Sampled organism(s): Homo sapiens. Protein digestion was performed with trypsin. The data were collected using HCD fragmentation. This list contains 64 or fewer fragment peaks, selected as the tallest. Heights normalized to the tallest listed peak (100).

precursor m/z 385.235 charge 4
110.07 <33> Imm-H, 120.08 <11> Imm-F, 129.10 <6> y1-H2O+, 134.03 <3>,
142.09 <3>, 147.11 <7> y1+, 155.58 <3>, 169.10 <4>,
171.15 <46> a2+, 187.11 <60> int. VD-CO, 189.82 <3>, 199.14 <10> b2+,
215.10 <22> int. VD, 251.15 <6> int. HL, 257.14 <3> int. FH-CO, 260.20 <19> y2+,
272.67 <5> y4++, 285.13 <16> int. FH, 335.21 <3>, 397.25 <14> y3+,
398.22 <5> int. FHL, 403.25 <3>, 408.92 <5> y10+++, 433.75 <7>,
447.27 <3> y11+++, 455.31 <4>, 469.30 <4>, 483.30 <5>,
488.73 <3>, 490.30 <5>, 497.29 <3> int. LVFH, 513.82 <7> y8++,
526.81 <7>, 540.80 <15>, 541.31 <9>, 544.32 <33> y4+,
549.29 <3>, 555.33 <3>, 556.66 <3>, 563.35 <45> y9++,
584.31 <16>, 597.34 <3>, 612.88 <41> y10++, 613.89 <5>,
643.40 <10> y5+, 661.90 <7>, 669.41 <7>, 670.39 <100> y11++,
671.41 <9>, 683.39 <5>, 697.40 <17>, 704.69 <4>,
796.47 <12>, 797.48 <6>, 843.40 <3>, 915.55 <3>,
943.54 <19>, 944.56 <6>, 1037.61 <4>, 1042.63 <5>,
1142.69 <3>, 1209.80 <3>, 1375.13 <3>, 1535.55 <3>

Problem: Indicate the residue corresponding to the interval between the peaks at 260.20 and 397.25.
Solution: Gap 137.05: histidine (H), residue mass 137.06.

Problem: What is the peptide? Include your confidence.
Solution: VVDVVRNLVFHLK
Match probability: 99%
Next best: none close

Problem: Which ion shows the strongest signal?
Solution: It is y11++ at m/z 670.39: the last 11 residues (DVVRNLVFHLK), charge 2+.

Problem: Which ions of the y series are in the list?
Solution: y1, y2, y3, y4, y5, y8, y9, y10 and y11.

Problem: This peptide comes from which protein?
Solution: Interferon-induced GTP-binding protein Mx1 (MX1, P20591), residues 260 to 272.